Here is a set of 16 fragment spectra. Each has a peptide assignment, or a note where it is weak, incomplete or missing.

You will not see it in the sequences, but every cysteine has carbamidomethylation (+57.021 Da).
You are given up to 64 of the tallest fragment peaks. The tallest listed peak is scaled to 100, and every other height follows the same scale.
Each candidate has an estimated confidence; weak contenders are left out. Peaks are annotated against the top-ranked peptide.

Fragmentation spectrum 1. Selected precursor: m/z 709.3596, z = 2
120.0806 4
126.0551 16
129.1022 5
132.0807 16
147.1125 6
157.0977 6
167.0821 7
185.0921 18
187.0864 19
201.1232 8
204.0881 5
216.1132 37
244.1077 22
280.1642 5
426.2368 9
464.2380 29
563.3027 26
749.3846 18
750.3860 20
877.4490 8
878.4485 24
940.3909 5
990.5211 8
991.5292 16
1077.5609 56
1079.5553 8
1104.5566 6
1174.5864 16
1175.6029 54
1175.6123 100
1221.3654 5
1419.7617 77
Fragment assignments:
y1: 147.1125
y4: 464.2380
y5: 563.3027
y6: 749.3846
y7: 877.4490
y8: 990.5211
y9: 1077.5609
b2: 244.1077
y1-H2O: 129.1022
a2: 216.1132
int(PSLQ): 426.2368
Candidate: GWPSLQWVSTEK - very strong
Chemical formula: C66H96N16O19 | Calculated mass: 1416.7038 Da | Precursor error: +0.6 ppm | Bonds covered: 8 of 11 | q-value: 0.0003

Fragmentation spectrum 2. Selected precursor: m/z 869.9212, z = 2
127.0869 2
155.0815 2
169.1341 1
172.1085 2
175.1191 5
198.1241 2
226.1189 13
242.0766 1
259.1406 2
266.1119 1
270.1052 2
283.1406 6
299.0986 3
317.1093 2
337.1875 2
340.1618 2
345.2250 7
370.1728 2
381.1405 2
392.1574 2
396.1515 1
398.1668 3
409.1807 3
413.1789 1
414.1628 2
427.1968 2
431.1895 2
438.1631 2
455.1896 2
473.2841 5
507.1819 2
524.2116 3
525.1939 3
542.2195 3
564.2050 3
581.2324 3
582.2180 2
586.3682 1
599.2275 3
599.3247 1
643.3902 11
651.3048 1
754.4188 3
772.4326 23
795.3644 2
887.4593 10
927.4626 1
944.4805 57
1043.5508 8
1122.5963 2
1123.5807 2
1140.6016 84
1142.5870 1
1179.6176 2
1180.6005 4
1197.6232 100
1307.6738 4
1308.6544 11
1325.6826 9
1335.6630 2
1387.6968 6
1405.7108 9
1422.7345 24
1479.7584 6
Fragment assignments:
y1: 175.1191
y3: 345.2250
y4: 473.2841
y5: 586.3682
y6: 643.3902
y7: 772.4326
y8: 887.4593
y9: 944.4805
y10: 1043.5508
y11: 1140.6016
y12: 1197.6232
y13: 1325.6826
y14: 1422.7345
y15: 1479.7584
b4: 317.1093
b5: 414.1628
b6: 542.2195
b9: 795.3644
y7-H2O: 754.4188
y9-NH3: 927.4626
y11-H2O: 1122.5963
y11-NH3: 1123.5807
y12-H2O: 1179.6176
y12-NH3: 1180.6005
y13-H2O: 1307.6738
y13-NH3: 1308.6544
y14-NH3: 1405.7108
b3-H2O: 242.0766
b4-H2O: 299.0986
b5-H2O: 396.1515
b6-H2O: 524.2116
b6-NH3: 525.1939
b7-H2O: 581.2324
b7-NH3: 582.2180
int(GP-CO): 127.0869
int(GP): 155.0815
int(PQ-CO): 198.1241
int(PQ): 226.1189
int(GPQ): 283.1406
int(GPQG): 340.1618
int(SGPQ): 370.1728
Candidate: GDSGPQGPVGDEGLQGIR - very strong
Chemical formula: C71H115N23O28 | Calculated mass: 1737.8282 Da | Precursor error: -0.2 ppm | Bonds covered: 14 of 17 | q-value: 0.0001 | Protein match: Collagen alpha-1(IV) chain (LOC113501211, A0A7E5WD26) | Protein's organism: Trichoplusia ni

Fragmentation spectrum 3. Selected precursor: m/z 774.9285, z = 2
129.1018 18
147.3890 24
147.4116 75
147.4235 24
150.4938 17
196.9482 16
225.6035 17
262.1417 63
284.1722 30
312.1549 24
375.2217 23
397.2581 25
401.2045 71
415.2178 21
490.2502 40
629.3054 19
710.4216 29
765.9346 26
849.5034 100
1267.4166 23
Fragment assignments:
y2: 284.1722
y3: 397.2581
y8: 849.5034
b4: 401.2045
y1-H2O: 129.1018
b3-H2O: 312.1549
parent-H2O 2+: 765.9346
Candidate: ESLAGNKPANAVLHK - strong
Chemical formula: C67H113N21O21 | Calculated mass: 1547.8420 Da | Precursor error: +0.3 ppm | Bonds covered: 4 of 14 | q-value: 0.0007

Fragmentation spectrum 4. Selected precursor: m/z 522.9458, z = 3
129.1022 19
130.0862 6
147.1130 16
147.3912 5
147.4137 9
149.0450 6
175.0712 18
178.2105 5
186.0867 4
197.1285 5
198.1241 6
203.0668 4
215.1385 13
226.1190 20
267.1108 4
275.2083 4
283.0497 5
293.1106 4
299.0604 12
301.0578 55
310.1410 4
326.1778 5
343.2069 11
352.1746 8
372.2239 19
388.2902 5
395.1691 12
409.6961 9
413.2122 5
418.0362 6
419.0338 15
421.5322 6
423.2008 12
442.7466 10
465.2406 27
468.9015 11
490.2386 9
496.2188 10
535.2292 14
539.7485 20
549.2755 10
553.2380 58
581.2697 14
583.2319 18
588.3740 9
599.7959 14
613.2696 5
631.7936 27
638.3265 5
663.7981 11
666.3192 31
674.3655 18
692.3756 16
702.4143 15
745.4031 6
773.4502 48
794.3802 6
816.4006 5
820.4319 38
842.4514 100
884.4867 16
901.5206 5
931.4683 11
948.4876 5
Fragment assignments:
y1: 147.1130
y2: 275.2083
y3: 388.2902
y5: 588.3740
y6: 702.4143
y7: 773.4502
y8: 901.5206
b2: 267.1108
b3: 395.1691
b4: 496.2188
b5: 553.2380
b6: 666.3192
b7: 794.3802
b9 2+: 490.2386
y1-H2O: 129.1022
y1-NH3: 130.0862
y8-NH3: 884.4867
y8-NH3 2+: 442.7466
b5-H2O: 535.2292
b11-H2O 2+: 581.2697
a6: 638.3265
Candidate: (+42.01)-SHQTGIQANAELKK - very strong
Chemical formula: C66H111N21O23 | Calculated mass: 1565.8162 Da | Precursor error: -0.4 ppm | Bonds covered: 11 of 13 | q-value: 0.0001

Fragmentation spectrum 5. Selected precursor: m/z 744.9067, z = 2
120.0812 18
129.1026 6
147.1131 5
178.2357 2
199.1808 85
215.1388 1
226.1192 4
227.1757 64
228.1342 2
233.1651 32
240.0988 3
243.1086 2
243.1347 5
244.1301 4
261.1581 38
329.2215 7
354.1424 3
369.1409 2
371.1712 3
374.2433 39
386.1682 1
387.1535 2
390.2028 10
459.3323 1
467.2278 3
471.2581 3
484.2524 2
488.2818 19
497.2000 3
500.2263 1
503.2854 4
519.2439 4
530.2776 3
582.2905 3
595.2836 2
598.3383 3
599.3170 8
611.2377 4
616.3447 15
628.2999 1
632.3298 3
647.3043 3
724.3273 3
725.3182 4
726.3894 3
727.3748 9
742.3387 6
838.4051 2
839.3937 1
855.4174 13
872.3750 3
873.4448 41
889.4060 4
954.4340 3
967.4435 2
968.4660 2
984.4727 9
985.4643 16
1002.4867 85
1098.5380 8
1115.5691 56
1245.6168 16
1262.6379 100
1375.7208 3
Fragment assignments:
y1: 147.1131
y2: 261.1581
y4: 488.2818
y5: 616.3447
y7: 873.4448
y8: 1002.4867
y10: 1262.6379
y11: 1375.7208
b2: 227.1757
b3: 374.2433
b9: 1115.5691
y1-H2O: 129.1026
y2-NH3: 244.1301
y4-NH3: 471.2581
y5-NH3: 599.3170
y6-NH3: 727.3748
y8-H2O: 984.4727
y8-NH3: 985.4643
y10-NH3: 1245.6168
b9-NH3: 1098.5380
a2: 199.1808
int(LE-CO): 215.1388
int(NL): 228.1342
int(QN): 243.1086
int(LE): 243.1347
int(EEQ-H2O): 369.1409
int(EQQ): 386.1682
int(EEQ): 387.1535
int(FLE): 390.2028
int(QQNL): 484.2524
int(IFLE): 503.2854
int(FLEE): 519.2439
Imm-F: 120.0812
Candidate: IIFLEEQQNLNK - very strong
Chemical formula: C67H109N17O21 | Calculated mass: 1487.7984 Da | Precursor error: +0.3 ppm | Bonds covered: 10 of 11 | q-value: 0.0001 | Protein match: Protein lava lamp-like (LOC113508037, A0A7E5X0V2) | Protein's organism: Trichoplusia ni

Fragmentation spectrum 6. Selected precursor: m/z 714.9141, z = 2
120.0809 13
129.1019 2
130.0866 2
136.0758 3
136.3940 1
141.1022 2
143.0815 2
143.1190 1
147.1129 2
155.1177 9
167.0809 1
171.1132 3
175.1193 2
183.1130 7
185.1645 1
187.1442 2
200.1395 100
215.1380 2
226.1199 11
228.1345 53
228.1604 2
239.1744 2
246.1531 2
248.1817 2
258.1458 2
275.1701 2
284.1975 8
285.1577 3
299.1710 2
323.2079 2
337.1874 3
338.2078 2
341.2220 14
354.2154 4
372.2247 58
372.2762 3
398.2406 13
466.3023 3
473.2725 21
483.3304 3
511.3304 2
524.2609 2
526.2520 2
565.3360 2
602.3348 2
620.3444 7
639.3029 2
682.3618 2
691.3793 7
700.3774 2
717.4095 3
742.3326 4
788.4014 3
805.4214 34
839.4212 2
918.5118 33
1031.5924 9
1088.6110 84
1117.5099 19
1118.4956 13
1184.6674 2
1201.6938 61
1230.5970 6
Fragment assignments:
y1: 147.1129
y2: 275.1701
y3: 372.2247
y4: 473.2725
y5: 620.3444
y6: 691.3793
y7: 805.4214
y8: 918.5118
y9: 1031.5924
y10: 1088.6110
y11: 1201.6938
b2: 228.1345
b3: 341.2220
b4: 398.2406
y1-H2O: 129.1019
y1-NH3: 130.0866
y2-NH3: 258.1458
y3-H2O: 354.2154
y5-H2O: 602.3348
y6-H2O 2+: 337.1874
y7-NH3: 788.4014
y11-NH3: 1184.6674
b3-H2O: 323.2079
a2: 200.1395
int(IG-CO): 143.1190
int(IG): 171.1132
int(PQ): 226.1199
int(IIG): 284.1975
int(LNA): 299.1710
Imm-F: 120.0809
Candidate: NIIGLLNAFTPQK - very strong
Chemical formula: C66H109N17O18 | Calculated mass: 1427.8136 Da | Precursor error: -0.0 ppm | Bonds covered: 11 of 12 | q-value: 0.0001

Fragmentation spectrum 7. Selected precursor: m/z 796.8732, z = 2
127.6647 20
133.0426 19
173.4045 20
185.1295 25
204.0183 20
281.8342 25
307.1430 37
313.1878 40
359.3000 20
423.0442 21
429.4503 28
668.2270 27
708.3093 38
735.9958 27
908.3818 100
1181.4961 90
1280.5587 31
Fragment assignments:
y2: 307.1430
y6: 708.3093
y8: 908.3818
y10: 1181.4961
y11: 1280.5587
b2: 185.1295
b3: 313.1878
Imm-C(cam): 133.0426
Candidate: LAQVCLAETQGDCK - strong
Chemical formula: C64H109N19O24S2 | Calculated mass: 1591.7334 Da | Precursor error: -1.0 ppm | Bonds covered: 6 of 13 | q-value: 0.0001

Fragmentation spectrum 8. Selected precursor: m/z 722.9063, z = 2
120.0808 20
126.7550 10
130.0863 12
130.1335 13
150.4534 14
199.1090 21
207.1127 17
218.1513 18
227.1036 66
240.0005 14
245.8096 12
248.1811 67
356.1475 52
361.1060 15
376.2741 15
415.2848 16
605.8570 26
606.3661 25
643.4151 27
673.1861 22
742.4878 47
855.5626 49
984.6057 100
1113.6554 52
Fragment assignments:
y2: 218.1513
y6: 643.4151
y7: 742.4878
y8: 855.5626
y9: 984.6057
y10: 1113.6554
y11 2+: 605.8570
y1-NH3: 130.0863
a2: 207.1127
int(PE-CO): 199.1090
int(PE): 227.1036
int(PEE): 356.1475
Imm-F: 120.0808
Candidate: FSPEELVAQLLAK - very strong
Chemical formula: C67H109N15O20 | Calculated mass: 1443.7973 Da | Precursor error: +0.5 ppm | Bonds covered: 7 of 12 | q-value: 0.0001 | Protein match: Hypoxia up-regulated protein 1 (LOC113508064, A0A7E5X2D5) | Protein's organism: Trichoplusia ni

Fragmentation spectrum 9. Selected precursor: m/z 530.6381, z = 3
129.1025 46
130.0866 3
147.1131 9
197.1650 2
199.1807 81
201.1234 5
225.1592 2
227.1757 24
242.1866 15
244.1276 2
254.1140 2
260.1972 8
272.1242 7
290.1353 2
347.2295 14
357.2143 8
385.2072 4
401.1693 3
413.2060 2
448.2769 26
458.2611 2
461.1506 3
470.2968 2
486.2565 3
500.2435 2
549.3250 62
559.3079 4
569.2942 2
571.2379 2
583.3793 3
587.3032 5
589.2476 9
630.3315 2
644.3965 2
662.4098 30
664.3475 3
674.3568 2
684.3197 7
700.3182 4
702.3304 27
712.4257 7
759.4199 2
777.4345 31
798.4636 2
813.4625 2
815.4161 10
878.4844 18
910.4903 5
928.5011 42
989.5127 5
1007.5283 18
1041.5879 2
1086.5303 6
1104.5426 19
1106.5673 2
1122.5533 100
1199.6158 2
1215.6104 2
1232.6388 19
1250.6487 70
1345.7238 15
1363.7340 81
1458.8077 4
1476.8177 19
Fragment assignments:
y1: 147.1131
y2: 260.1972
y3: 347.2295
y4: 448.2769
y5: 549.3250
y6: 662.4098
y7: 777.4345
y8: 878.4844
y9: 1007.5283
y10: 1122.5533
y11: 1250.6487
y12: 1363.7340
y13: 1476.8177
b2: 227.1757
b5: 583.3793
b6: 712.4257
b8: 928.5011
b9: 1041.5879
y1-H2O: 129.1025
y1-NH3: 130.0866
y2-H2O: 242.1866
y6-H2O: 644.3965
y7-H2O: 759.4199
y9-H2O: 989.5127
y10-H2O: 1104.5426
y11-H2O: 1232.6388
y12-H2O: 1345.7238
y13-H2O: 1458.8077
b8-H2O: 910.4903
a2: 199.1807
int(SL): 201.1234
int(KD): 244.1276
int(TTS-H2O): 272.1242
int(TTS): 290.1353
int(LKD): 357.2143
int(DETD): 461.1506
int(ILKD): 470.2968
int(LKDE): 486.2565
Candidate: LILKDETDLTTSLK - very strong
Chemical formula: C70H124N16O25 | Calculated mass: 1588.8924 Da | Precursor error: +0.1 ppm | Bonds covered: 13 of 13 | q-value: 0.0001 | Protein match: Anamorsin homolog (LOC113501202, A0A7E5WCE2) | Protein's organism: Trichoplusia ni

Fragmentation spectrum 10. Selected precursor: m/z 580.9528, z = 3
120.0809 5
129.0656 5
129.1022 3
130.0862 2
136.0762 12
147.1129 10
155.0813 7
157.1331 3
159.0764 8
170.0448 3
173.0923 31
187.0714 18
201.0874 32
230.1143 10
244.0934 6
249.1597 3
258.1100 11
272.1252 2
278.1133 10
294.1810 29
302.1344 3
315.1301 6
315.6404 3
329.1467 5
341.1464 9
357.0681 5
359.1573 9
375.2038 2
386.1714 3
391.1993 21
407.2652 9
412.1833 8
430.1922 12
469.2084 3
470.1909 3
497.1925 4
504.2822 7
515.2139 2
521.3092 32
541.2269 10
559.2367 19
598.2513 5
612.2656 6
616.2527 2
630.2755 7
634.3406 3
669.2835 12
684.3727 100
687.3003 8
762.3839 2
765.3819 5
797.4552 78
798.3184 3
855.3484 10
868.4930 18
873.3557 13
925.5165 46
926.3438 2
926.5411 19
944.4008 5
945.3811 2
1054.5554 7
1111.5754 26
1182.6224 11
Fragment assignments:
y1: 147.1129
y2: 294.1810
y3: 407.2652
y4: 521.3092
y5: 684.3727
y6: 797.4552
y7: 868.4930
y8: 925.5165
y9: 1054.5554
y10: 1111.5754
y11: 1182.6224
b2: 201.0874
b3: 302.1344
b4: 359.1573
b5: 430.1922
b6: 559.2367
b7: 630.2755
b8: 687.3003
b10: 873.3557
b11: 944.4008
y1-H2O: 129.1022
y1-NH3: 130.0862
y4-NH3: 504.2822
b4-H2O: 341.1464
b5-H2O: 412.1833
b6-H2O: 541.2269
b7-H2O: 612.2656
b8-H2O: 669.2835
b9-H2O: 798.3184
b10-H2O: 855.3484
a2: 173.0923
int(GA): 129.0656
int(TG): 159.0764
int(GE): 187.0714
int(TGA): 230.1143
int(GEG): 244.0934
int(GAE): 258.1100
int(AEA): 272.1252
int(YN): 278.1133
int(AGEG): 315.1301
int(GAEA): 329.1467
int(NLF): 375.2038
int(LYN): 391.1993
Imm-F: 120.0809
Imm-Y: 136.0762
Candidate: AETGAEAGEGALYNLFK - very strong
Chemical formula: C77H117N19O27 | Calculated mass: 1739.8366 Da | Precursor error: -0.0 ppm | Bonds covered: 15 of 16 | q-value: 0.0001 | Protein match: NPC intracellular cholesterol transporter 1 isoform X1 (LOC113497190, A0A7E5VWB4) | Protein's organism: Trichoplusia ni

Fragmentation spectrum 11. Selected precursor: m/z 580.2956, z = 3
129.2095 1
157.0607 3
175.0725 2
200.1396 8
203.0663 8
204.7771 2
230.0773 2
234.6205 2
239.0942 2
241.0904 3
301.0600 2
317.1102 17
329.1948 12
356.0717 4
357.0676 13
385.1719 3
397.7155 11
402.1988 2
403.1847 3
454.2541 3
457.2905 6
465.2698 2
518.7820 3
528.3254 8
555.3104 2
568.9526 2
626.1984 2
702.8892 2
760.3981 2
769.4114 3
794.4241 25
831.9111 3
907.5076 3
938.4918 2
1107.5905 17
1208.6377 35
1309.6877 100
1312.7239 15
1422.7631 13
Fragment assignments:
y3: 329.1948
y4: 457.2905
y5: 528.3254
y7: 794.4241
y7 2+: 397.7155
y8: 907.5076
y8 2+: 454.2541
y9 2+: 518.7820
y10: 1107.5905
y11: 1208.6377
y12: 1309.6877
y13: 1422.7631
b2: 203.0663
b3: 317.1102
y13-H2O 2+: 702.8892
y14-NH3 2+: 760.3981
a2: 175.0725
int(AK): 200.1396
int(DN): 230.0773
int(TTAE): 403.1847
Candidate: SDNITTAEIHEAKPGR - very strong
Chemical formula: C72H119N23O27 | Calculated mass: 1737.8646 Da | Precursor error: +0.2 ppm | Bonds covered: 11 of 15 | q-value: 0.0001 | Protein match: Glutathione S-transferase C-terminal domain-containing protein homolog (LOC113508878, A0A7E5X3N4) | Protein's organism: Trichoplusia ni

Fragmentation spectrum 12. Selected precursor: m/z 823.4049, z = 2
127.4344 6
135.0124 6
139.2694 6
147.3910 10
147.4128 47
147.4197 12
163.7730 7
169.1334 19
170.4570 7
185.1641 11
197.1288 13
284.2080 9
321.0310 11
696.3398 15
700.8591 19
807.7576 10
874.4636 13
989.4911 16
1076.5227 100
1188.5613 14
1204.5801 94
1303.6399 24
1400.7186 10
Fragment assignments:
y8: 874.4636
y9: 989.4911
y10: 1076.5227
y11: 1204.5801
y12: 1303.6399
y13 2+: 700.8591
int(PV-CO): 169.1334
int(PV): 197.1288
Candidate: SGTPVQSDTEVELAGR - strong
Chemical formula: C67H112N20O28 | Calculated mass: 1644.7955 Da | Precursor error: -0.1 ppm | Bonds covered: 6 of 15 | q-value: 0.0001

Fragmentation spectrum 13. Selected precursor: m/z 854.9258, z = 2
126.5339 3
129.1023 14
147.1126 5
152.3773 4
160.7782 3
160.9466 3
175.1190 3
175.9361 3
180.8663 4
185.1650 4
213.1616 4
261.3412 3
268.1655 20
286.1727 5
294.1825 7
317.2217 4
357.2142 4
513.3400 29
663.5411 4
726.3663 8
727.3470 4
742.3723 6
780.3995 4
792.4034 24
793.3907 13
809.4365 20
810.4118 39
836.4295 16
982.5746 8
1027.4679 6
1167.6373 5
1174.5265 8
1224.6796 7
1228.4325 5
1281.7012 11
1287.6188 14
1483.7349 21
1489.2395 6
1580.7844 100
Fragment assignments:
y1: 147.1126
y8: 1027.4679
y9: 1174.5265
y10: 1287.6188
y12: 1483.7349
y12 2+: 742.3723
y13: 1580.7844
y1-H2O: 129.1023
int(PPV): 294.1825
Candidate: GAPPVLFSEDEEYKK - strong
Chemical formula: C78H117N17O26 | Calculated mass: 1707.8356 Da | Precursor error: +0.9 ppm | Bonds covered: 6 of 14 | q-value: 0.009 | Protein match: acetyl-CoA C-acetyltransferase (LOC113498020, A0A7E5VZE2) | Protein's organism: Trichoplusia ni

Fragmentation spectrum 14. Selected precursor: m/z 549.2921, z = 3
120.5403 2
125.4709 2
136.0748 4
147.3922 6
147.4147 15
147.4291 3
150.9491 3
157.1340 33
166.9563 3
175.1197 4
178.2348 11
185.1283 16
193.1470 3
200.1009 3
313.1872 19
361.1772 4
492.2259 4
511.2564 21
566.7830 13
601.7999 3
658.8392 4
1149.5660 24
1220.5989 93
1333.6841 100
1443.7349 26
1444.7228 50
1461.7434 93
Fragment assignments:
y1: 175.1197
y9 2+: 511.2564
y10: 1149.5660
y11: 1220.5989
y12: 1333.6841
y13: 1461.7434
b2: 185.1283
b3: 313.1872
y11-H2O 2+: 601.7999
y12-NH3 2+: 658.8392
y13-H2O: 1443.7349
y13-NH3: 1444.7228
a2: 157.1340
Candidate: ALQLAQSNSSDSLRR - strong
Chemical formula: C66H116N24O25 | Calculated mass: 1644.8543 Da | Precursor error: +0.1 ppm | Bonds covered: 6 of 14 | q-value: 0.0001 | Protein match: SOSS complex subunit A homolog (LOC113503354, A0A7E5WK13) | Protein's organism: Trichoplusia ni

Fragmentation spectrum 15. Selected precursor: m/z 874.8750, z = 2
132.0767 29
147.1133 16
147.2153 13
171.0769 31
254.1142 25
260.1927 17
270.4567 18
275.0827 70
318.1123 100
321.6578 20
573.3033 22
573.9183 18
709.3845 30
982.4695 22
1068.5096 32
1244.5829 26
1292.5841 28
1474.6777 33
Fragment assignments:
y1: 147.1133
y2: 260.1927
y6: 709.3845
y10: 1244.5829
y12: 1474.6777
b2: 275.0827
Candidate: NCTEDEQYANTYLK - strong
Chemical formula: C73H109N19O29S | Calculated mass: 1747.7359 Da | Precursor error: -0.3 ppm | Bonds covered: 5 of 13 | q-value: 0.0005 | Protein match: Protein shuttle craft (LOC113492111, A0A7E5VAD5) | Protein's organism: Trichoplusia ni

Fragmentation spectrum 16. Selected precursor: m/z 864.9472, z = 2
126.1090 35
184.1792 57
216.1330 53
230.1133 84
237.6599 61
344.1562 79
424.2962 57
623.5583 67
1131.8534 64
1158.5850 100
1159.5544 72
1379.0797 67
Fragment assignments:
y11: 1158.5850
b2: 230.1133
b3: 344.1562
Candidate: TQNVKPPATTNTNTNK - weak

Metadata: The study's record names Spodoptera frugiperda and Trichoplusia ni. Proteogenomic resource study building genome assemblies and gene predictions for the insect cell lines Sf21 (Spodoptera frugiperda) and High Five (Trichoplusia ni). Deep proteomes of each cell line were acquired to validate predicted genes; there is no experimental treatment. Protein cleavage by trypsin. Note that fragments of known charge are reported as if singly charged.